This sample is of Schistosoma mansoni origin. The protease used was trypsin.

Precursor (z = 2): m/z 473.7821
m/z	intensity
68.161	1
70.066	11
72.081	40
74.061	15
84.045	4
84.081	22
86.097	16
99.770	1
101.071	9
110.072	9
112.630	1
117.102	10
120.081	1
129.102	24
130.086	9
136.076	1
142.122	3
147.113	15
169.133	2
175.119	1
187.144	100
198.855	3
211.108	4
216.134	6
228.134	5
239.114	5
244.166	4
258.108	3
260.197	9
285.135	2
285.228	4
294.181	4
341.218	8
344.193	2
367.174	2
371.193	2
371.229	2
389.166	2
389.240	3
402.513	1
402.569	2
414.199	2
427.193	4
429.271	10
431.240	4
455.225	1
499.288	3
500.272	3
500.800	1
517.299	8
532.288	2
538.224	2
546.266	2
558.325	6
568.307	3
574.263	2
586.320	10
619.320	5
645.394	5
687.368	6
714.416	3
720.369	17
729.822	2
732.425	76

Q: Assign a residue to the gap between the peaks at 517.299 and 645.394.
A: Delta = 128.095; match: lysine (K) (residue mass 128.095).

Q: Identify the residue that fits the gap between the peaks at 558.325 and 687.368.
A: The match is glutamate (E): gap 129.043, residue mass 129.043.

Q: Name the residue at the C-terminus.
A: K, that is, lysine.

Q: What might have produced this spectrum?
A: TISKQELK
Probability: 99%
Alternatives: none

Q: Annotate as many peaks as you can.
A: 74.061 [a_1], 84.045 [imm(E-H2O)], 84.081 [imm(K-NH3)], 86.097 [imm(L/I)], 101.071 [imm(Q)], 129.102 [y_1-H2O], 130.086 [y_1-NH3], 147.113 [y_1], 187.144 [a_2], 216.134 [int(SK)], 258.108 [int(QE)], 260.197 [y_2], 344.193 [int(SKQ)], 371.193 [int(QEL)], 371.229 [y_3-H2O], 389.240 [y_3], 499.288 [y_4-H2O], 500.272 [y_4-NH3], 517.299 [y_4], 558.325 [b_5], 645.394 [y_5], 687.368 [b_6], 714.416 [y_6-H2O], 732.425 [y_6]
Apparently also in the isolation window: VQTSTHFK, 2+, precursor 474.25. Ions: 228.134 [b_2], 294.181 [y_2], 431.240 [y_3], 532.288 [y_4], 619.320 [y_5], 720.369 [y_6]